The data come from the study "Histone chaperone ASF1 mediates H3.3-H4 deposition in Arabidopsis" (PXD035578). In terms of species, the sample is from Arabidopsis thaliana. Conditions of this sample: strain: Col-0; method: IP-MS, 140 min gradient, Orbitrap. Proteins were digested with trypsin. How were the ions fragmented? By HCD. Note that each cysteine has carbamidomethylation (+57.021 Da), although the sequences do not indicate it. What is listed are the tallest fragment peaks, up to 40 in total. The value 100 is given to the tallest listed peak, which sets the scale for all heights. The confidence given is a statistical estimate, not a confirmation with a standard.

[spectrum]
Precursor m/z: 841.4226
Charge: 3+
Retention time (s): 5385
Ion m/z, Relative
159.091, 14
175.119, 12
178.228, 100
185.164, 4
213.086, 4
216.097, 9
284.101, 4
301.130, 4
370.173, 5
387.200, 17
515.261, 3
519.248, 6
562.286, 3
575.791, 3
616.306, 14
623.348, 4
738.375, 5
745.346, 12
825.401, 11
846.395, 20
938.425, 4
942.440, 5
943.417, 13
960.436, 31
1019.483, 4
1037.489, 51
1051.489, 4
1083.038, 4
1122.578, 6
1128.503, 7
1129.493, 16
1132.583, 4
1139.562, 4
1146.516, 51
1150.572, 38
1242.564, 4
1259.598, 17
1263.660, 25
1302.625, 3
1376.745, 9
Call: IVATHTDSPDILIWNTETQPDR (confidence 99%)
Calculated monoisotopic mass: 2521.2449 Da; Order taken from the database: I1-T6, P9-D10, P20-D21
Peak assignments: imm(W) at 159.09 | y1 at 175.12 | a2 at 185.16 | internal PD at 213.09 | internal NT at 216.10 | internal WN at 301.13 | y3-NH3 at 370.17 | y3 at 387.20 | y4 at 515.26 | b10^2 at 519.25 | b11^2 at 575.79 | y5 at 616.31 | b6 at 623.35 | b7 at 738.38 | y6 at 745.35 | b8 at 825.40 | y7 at 846.40 | y8-H2O at 942.44 | y8-NH3 at 943.42 | y8 at 960.44 | b10-H2O at 1019.48 | b10 at 1037.49 | a11 at 1122.58 | y9-H2O at 1128.50 | y9-NH3 at 1129.49 | y9 at 1146.52 | b11 at 1150.57 | y10-NH3 at 1242.56 | y10 at 1259.60 | b12 at 1263.66 | b13 at 1376.75